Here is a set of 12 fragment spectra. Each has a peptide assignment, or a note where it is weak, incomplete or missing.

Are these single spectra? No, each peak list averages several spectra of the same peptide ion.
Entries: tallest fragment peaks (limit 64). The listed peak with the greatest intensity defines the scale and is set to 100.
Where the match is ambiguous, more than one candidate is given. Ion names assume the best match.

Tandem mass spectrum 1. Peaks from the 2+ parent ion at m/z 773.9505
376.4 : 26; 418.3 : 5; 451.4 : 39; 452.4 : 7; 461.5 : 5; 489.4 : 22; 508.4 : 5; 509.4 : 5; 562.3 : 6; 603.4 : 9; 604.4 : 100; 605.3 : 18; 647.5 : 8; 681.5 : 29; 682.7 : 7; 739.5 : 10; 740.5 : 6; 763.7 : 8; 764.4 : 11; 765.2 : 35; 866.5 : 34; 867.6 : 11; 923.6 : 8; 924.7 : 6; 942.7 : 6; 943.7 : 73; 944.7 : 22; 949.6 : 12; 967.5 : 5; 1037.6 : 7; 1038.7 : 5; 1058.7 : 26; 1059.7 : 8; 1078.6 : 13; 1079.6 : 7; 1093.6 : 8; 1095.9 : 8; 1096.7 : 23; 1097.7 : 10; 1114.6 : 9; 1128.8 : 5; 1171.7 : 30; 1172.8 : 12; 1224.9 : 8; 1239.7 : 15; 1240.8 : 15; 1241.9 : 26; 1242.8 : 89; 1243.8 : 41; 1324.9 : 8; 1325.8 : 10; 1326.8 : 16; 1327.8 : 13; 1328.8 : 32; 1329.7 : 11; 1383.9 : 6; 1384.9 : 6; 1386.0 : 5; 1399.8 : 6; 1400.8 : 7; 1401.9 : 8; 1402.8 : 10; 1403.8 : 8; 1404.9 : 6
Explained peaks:
b3+	604.4
y5+	943.7
y1+	451.4
p-H2O++	765.2
b5+	866.5
y7+	1171.7
y3+	681.5
y6+	1058.7
b1+	376.4
b7+	1096.7
y5+ 13C	944.7
b2+	489.4
b3+ 13C	605.3
b7-H2O+	1078.6
y7+ 13C	1172.8
b6-H2O+	949.6
b5+ 13C	867.6
b7+ 13C	1097.7
a4+	739.5
y6+ 13C	1059.7
y3+ 13C	682.7
y1+ 13C	452.4
a2+	461.5
b6+	967.5
Sequence: [iTRAQ8plex]-ALDYVTEK[iTRAQ8plex]
Confidence: 99%
Matched intensity: 55%
Backbone bonds with an ion: 6 of 7

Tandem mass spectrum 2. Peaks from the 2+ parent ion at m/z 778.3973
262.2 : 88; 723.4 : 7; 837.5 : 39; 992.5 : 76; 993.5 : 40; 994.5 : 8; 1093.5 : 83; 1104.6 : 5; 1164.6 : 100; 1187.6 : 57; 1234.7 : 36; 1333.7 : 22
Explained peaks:
y11+	1164.6
y10+	1093.5
y9+	992.5
y9+ 13C	993.5
Sequence: [iTRAQ8plex]-SATGVGIMMNDR
Confidence: 90%
Matched intensity: 53%
Backbone bonds with an ion: 3 of 11

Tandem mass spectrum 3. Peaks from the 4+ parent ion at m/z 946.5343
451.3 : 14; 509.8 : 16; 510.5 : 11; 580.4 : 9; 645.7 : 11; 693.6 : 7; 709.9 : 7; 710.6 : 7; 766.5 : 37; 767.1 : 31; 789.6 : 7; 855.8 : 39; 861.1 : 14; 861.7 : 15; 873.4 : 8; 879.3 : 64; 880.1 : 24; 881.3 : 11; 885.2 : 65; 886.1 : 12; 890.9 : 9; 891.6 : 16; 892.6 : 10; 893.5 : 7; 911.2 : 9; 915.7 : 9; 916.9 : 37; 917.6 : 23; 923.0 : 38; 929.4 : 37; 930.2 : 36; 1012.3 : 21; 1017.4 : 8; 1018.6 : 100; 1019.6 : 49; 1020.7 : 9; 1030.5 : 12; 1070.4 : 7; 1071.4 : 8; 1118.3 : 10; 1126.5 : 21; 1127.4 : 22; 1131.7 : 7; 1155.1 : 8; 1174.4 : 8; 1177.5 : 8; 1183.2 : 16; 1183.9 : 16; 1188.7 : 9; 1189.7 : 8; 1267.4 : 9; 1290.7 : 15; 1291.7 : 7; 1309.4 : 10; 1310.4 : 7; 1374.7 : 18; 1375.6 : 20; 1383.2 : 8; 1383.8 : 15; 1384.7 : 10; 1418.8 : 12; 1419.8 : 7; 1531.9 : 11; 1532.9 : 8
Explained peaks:
y6+	1018.6
y6+ 13C	1019.6
b11++	766.5
y6++	509.8
y19++	1183.2
b9+	1290.7
y1+	451.3
b10+	1418.8
b7+	1030.5
b11+	1531.9
y2+	580.4
b6+	915.7
b11+ 13C	1532.9
b23++	1383.2
b8+	1177.5
b9+ 13C	1291.7
y7+	1131.7
b10+ 13C	1419.8
b10++	709.9
y3+	693.6
y4-NH3+	789.6
Sequence: [iTRAQ8plex]-VLQAAQDFLQINNN[Deamidated]PPTVIQAAIPDILEK[iTRAQ8plex]
Confidence: 30%
Also possible: [iTRAQ8plex]-VLQAAQDFLQINN[Deamidated]NPPTVIQAAIPDILEK[iTRAQ8plex] (confidence 20%); [iTRAQ8plex]-VLQAAQDFLQINNNPPTVIQ[Deamidated]AAIPDILEK[iTRAQ8plex] (confidence 20%); [iTRAQ8plex]-VLQAAQDFLQIN[Deamidated]NNPPTVIQAAIPDILEK[iTRAQ8plex] (confidence 15%); another sequence or form (confidence 15%)
These differ only in where the modification sits.

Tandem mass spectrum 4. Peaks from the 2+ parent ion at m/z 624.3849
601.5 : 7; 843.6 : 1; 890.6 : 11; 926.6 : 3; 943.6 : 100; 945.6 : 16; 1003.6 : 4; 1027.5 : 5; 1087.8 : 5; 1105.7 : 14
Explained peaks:
y5+	601.5
Sequence: [iTRAQ8plex]-GLTALELAR
Confidence: 60%
Also possible: another sequence or form (confidence 40%)

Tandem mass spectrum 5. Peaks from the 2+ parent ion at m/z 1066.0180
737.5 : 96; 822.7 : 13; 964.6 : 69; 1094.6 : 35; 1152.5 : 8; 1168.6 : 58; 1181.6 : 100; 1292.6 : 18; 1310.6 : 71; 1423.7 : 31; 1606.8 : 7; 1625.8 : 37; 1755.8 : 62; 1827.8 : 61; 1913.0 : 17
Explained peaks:
y10+	1181.6
y6+	737.5
y11+	1310.6
y15+	1755.8
b8+	1168.6
y9+	1094.6
y12+	1423.7
y11-H2O+	1292.6
y14-H2O+	1606.8
Sequence: [iTRAQ8plex]-AMSNIESMPEGFNMLR
Confidence: 90%
Matched intensity: 70%
Backbone bonds with an ion: 7 of 15

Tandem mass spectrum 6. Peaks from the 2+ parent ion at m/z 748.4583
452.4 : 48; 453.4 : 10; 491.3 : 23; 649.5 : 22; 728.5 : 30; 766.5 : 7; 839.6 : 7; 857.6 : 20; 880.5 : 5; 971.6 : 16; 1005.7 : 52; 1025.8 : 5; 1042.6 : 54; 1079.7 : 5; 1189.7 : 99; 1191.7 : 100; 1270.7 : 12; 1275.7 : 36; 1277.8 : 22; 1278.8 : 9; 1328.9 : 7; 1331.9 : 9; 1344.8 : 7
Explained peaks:
y7+	1005.7
b1+	491.3
b3+	649.5
Sequence: [iTRAQ8plex]-WTGIPVSK[iTRAQ8plex]
Confidence: 90%
Matched intensity: 16%
Backbone bonds with an ion: 2 of 7

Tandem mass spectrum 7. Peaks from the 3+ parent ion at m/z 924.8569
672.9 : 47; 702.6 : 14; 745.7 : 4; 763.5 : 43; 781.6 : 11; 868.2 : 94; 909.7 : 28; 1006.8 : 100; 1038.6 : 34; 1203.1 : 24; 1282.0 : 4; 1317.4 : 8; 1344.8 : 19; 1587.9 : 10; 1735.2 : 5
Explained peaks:
b9++	868.2
b6++	672.9
y6+	1038.6
a3+ or y12-H2O++	909.7
b6+	1344.8
b8+	1587.9
b9+	1735.2
y4-NH3+	745.7
Sequence: [iTRAQ8plex]-AK[iTRAQ8plex]EFFLGWFM[Oxidation]EPLTK[iTRAQ8plex]
Confidence: 60%
Also possible: another sequence or form (confidence 40%)

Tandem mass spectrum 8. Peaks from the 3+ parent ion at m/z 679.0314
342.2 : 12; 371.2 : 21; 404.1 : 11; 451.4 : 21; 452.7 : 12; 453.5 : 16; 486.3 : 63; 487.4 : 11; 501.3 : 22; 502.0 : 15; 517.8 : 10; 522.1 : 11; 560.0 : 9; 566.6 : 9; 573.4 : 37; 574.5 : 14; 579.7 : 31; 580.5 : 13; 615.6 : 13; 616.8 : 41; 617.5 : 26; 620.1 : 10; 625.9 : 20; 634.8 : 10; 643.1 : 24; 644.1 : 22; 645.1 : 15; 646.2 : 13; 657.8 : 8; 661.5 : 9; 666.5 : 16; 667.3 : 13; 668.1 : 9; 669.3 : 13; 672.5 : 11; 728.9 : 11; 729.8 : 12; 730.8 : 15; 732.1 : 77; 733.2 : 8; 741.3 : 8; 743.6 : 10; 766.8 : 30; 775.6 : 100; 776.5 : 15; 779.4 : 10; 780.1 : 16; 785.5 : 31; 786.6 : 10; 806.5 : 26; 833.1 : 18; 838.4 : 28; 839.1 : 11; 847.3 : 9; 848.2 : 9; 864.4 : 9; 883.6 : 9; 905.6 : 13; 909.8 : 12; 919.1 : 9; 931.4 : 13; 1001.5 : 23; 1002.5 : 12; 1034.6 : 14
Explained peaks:
b13++	775.6
b12++	732.1
y4+	486.3
b10-H2O++	616.8
y5+	573.4
y7+	785.5
b10++	625.9
b14++	833.1
y5+ 13C	574.5
y6+	672.5
y4+ 13C	487.4
y7+ 13C	786.6
y10++	566.6
Sequence: [iTRAQ8plex]-LAESAGAC[Carbamidomethyl]SVIVSDPVR
Confidence: 90%
Matched intensity: 38%
Backbone bonds with an ion: 6 of 16

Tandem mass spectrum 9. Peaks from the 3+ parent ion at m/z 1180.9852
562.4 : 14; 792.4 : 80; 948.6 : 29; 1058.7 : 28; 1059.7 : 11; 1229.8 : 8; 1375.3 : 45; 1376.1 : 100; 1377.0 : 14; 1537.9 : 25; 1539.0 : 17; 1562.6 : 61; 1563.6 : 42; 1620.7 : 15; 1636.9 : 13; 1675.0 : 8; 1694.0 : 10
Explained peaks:
y4+	792.4
y27++	1562.6
b24++	1375.3
y6+	948.6
b7+	1058.7
b12-H2O+ or y12+	1537.9
y2-H2O+	562.4
y13+	1636.9
b7+ 13C	1059.7
b13-H2O+	1675.0
Sequence: [iTRAQ8plex]-ISPIEVDAVLLTHPDVSQGVAFGVPDEK[iTRAQ8plex]
Confidence: 60%
Also possible: another sequence or form (confidence 40%)

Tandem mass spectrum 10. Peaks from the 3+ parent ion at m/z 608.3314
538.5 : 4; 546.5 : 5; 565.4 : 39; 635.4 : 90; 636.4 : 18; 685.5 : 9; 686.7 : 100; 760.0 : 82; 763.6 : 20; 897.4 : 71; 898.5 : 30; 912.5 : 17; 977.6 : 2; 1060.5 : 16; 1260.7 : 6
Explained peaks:
b9++	686.7
y3+	635.4
b5+	897.4
b5+ 13C	898.5
y4+	763.6
y3+ 13C	636.4
b6+	1060.5
y2-H2O+	546.5
Sequence: [iTRAQ8plex]-NSEDFYQALK[iTRAQ8plex]
Confidence: 90%
Matched intensity: 69%
Backbone bonds with an ion: 4 of 9

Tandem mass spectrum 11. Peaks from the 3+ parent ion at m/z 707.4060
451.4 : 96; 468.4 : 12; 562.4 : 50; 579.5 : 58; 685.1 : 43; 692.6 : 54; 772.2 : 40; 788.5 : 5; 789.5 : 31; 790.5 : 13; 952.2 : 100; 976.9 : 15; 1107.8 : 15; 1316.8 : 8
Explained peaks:
y1+	451.4
y2+	579.5
y3+	692.6
y2-NH3+	562.4
b4+	789.5
b4+ 13C	790.5
b1+	468.4
y4-NH3+	788.5
Sequence: [iTRAQ8plex]-YTGYPC[Carbamidomethyl]LGVLLQK[iTRAQ8plex]
Confidence: 90%
Matched intensity: 59%
Backbone bonds with an ion: 5 of 12

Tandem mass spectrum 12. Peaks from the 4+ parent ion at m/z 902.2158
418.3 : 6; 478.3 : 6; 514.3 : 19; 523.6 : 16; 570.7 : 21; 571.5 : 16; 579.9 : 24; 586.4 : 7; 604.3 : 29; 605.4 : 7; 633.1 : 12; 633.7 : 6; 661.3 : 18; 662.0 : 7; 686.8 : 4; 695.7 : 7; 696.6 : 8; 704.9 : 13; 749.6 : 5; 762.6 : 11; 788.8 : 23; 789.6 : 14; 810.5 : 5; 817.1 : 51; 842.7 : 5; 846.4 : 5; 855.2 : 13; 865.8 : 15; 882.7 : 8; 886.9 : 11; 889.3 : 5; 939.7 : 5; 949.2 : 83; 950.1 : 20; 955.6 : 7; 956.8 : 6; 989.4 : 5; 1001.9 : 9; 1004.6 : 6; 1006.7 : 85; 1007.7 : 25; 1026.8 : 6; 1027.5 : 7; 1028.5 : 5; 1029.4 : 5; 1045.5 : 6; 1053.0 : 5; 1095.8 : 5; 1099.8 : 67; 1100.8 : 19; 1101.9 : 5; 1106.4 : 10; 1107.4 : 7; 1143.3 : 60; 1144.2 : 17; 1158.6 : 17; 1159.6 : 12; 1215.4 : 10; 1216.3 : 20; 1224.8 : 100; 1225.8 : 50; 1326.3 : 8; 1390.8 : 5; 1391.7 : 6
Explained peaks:
y17++	1224.8
y14++	1006.7
y13++	949.2
y15++	1099.8
y16++	1143.3
y17+++	817.1
b3+	604.3
b8++	579.9
b8+	1158.6
b7++	523.6
b10++	704.9
b8+ 13C	1159.6
y13+++	633.1
y16+++	762.6
y22+++	1001.9
b20++	1326.3
b3-H2O+	586.4
b7-H2O+	1027.5
b3+ 13C	605.4
y5+	955.6
b10-NH3+	1391.7
b1+	418.3
b7+	1045.5
y5++	478.3
b15++	1004.6
y9++	749.6
b10-H2O+	1390.8
Sequence: [iTRAQ8plex]-LSVPENTLYSWDPNSTYIHEPPYFK[iTRAQ8plex]
Confidence: 90%
Matched intensity: 60%
Backbone bonds with an ion: 11 of 24

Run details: The sample was taken from Arabidopsis thaliana. Note that fragmentation was by CID. The fragment scans are low resolution (about ±0.5 m/z).